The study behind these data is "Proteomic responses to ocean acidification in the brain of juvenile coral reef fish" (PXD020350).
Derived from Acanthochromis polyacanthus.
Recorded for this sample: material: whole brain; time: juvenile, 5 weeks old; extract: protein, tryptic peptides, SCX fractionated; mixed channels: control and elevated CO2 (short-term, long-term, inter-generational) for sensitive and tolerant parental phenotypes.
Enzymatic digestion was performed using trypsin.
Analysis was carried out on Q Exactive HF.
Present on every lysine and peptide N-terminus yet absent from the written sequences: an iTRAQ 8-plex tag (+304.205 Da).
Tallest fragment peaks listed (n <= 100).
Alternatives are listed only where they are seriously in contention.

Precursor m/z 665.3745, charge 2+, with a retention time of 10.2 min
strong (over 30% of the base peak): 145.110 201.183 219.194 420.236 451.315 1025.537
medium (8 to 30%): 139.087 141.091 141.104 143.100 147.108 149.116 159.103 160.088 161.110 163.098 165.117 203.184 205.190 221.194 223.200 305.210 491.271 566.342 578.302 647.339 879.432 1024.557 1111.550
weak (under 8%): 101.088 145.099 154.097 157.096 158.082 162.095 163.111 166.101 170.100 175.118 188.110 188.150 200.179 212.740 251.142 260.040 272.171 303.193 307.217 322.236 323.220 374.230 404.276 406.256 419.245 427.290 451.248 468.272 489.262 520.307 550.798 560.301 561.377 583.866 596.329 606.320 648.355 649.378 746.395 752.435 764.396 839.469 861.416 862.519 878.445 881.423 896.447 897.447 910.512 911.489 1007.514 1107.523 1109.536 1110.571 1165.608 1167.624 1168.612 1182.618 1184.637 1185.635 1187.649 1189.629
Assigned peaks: 451.315 = y1 | 566.342 = y2 | 752.435 = y4 | 839.469 = y5 | 910.512 = y6 | 420.236 = b1 | 491.271 = b2 | 578.302 = b3 | 764.396 = b5 | 879.432 = b6 | 560.301 = b3-H2O | 746.395 = b5-H2O | 861.416 = b6-H2O | 305.210 = tag ion
Proposed sequence: DASSVDK (prob. 98%)
Elemental formula: C42[13C]14H96N14[15N]2O20 | Mass error: -4.0 ppm | Backbone bonds with an ion: 5 of 6 | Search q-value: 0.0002 | Measured neutral mass: 1328.734 Da | Residues whose order the peaks leave open: S4-V5